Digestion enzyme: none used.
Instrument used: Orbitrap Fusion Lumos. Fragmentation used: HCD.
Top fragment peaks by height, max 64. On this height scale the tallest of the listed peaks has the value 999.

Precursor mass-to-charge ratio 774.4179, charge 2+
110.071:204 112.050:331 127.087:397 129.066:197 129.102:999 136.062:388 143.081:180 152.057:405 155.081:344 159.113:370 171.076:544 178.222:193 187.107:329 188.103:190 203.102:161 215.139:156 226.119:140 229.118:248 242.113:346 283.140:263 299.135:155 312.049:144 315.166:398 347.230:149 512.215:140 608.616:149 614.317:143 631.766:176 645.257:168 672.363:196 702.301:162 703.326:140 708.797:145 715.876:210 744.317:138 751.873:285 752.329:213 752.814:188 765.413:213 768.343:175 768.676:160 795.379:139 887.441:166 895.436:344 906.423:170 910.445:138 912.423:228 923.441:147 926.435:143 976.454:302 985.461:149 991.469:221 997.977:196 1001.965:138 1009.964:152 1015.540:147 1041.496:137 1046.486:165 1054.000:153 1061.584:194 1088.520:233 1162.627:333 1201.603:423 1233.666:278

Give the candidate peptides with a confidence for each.
SVQATTENKELKTV [99%]

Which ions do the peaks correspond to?
159.113	a2
187.107	b2
315.166	b3
347.230	y3
672.363	y12-H2O++
715.876	b13++
765.413	precursor-H2O++
1061.584	y9
1088.520	b10
1162.627	y10
1201.603	b11
1233.666	y11

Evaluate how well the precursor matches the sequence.
Computed m/z 774.4174, giving +0.6 ppm error.